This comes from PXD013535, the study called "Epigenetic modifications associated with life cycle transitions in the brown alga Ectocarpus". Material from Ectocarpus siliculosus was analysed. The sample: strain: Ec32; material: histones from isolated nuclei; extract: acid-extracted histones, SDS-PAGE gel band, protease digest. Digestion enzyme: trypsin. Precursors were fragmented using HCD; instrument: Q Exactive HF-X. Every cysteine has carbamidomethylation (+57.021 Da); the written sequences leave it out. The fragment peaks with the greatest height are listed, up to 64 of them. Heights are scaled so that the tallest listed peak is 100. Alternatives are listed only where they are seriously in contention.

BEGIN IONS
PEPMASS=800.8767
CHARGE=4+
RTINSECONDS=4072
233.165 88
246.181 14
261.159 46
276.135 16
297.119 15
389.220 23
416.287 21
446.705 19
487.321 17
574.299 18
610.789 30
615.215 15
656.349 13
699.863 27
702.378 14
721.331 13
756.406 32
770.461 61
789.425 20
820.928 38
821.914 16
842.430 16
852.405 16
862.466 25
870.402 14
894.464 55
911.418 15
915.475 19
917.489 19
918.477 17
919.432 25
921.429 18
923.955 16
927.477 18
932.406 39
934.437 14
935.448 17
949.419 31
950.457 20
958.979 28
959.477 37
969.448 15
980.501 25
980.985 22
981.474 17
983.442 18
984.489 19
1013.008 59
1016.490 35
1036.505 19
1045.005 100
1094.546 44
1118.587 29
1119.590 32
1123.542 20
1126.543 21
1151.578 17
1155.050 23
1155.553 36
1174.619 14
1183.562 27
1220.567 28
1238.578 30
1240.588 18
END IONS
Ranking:
* LFQGQM[Oxidation]NGGYGDEFELSHEKM[Oxidation]PWAGLVK: 99%
Modified residues: oxidation on M6 and oxidation on M21
Calculated monoisotopic mass: 3199.4743 Da
Error: +1.1 ppm
Share of listed intensity explained: 65%
Taxon: Ectocarpus siliculosus
What each peak is: y18^2 1045.005 | a2 233.165 | y7 770.461 | y18-CH4SO^2 1013.008 | y15^2 894.464 | b2 261.159 | y19-CH4SO^2 1094.546 | b9-NH3 932.406 | y14^2 820.928 | y16^2 isotope 959.477 | y20^2 isotope 1155.553 | y17^2 1016.490 | y13^2 756.406 | b9 949.419 | y16^2 958.979 | y21^2 1183.562 | y12^2 699.863 | y15-CH4SO^2 862.466 | y20^2 1155.050 | b3 389.220 | y19^2 1126.543 | y4 416.287 | y16-NH3^2 950.457 | y8 917.489 | y18-NH3^2 1036.505 | y22^2 1240.588 | b5 574.299 | a9 921.429 | y5 487.321 | internal FQ 276.135 | y10 1174.619 | y2 246.181 | b6 721.331 | y11^2 656.349